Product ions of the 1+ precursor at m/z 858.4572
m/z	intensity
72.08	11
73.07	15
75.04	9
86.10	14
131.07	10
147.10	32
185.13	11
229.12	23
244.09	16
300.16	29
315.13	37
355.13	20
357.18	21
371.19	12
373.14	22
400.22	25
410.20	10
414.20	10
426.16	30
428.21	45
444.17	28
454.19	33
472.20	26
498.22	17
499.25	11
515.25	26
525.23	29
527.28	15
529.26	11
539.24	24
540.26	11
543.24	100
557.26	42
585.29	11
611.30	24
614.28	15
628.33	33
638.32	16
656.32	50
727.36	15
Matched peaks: 229.12 b(2); 300.16 b(3); 357.18 b(4); 472.20 b(5); 543.24 b(6); 656.32 b(7); 727.36 b(8); 185.13 y(2)-H2O; 454.19 b(5)-H2O; 525.23 b(6)-H2O; 638.32 b(7)-H2O; 515.25 a(6); 628.33 a(7); 244.09 int(AGD); 315.13 int(AGDA); 371.19 int(DAIA); 373.14 int(EAGD); 72.08 imm. V; 86.10 imm. L/I
Best candidate: VEAGDAIAL (high) or DLAAGVEAL (very low)
Modified residues: none
Chemical formula: C37H63N9O14
Theoretical neutral mass: 857.4494 Da
Error: +0.6 ppm
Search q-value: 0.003
Source protein: Small integral membrane protein 30 (SMIM30, A4D0T7)
Residues: 25-33
Species: Homo sapiens

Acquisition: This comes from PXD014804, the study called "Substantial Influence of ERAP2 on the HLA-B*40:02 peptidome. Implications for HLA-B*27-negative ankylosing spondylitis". The sample material stems from Homo sapiens. Experimental condition: strain: HMy2.C1R transfected with HLA-B*40:02; material: B lymphoblastoid cells; extract: HLA class I-bound peptides (W6/32 immunoaffinity, acid elution). These are peptides measured without any protease digest. Data were collected with HCD fragmentation on Q Exactive.